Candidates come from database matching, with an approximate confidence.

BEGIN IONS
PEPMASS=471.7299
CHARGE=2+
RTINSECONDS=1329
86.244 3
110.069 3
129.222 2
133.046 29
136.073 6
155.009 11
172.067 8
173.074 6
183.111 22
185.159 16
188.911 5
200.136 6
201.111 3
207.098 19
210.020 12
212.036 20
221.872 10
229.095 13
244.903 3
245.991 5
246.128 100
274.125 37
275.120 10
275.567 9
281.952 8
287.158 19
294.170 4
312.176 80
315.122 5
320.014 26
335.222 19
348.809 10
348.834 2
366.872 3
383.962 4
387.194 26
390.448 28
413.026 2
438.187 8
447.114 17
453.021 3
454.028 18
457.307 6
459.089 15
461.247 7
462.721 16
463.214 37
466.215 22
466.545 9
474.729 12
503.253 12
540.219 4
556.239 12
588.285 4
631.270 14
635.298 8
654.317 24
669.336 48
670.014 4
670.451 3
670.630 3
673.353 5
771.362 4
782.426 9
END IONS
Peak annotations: a2 246.128 | y2 312.176 | y5 669.336 | b2 274.125 | prec-17^2 463.214 | prec-18^2 462.721 | b5 631.270 | y4 556.239 | y6 782.426 | y2-18 294.170 | H immonium 110.069
Call: C(cam)LLEDHR
How sure: highly likely, 90%
Runners-up: n/a
Elemental formula: C38H63N13O13S
Intensity explained: 39%
Bond coverage: 4 of 6
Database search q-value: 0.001
Neutral mass: 941.445 Da
Order not shown by the fragments: E4-D5, H6-R7

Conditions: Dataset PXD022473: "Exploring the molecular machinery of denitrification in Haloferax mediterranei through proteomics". organism=Haloferax mediterranei ATCC 33500. Sample details: strain: R-4 (ATCC 33500); material: membrane fraction (detergent micelles); genotype: wild type; treatment: anaerobic with 50 mM nitrate (denitrifying); time: 6 days anaerobic incubation; medium: 20% salt water with 0.5% yeast extract; extract: Triton X-100 solubilised membrane proteins; method: reversed-phase peptide LC, positive ESI QTOF, Auto MS/MS. The protease used was trypsin. Fragmented by CID.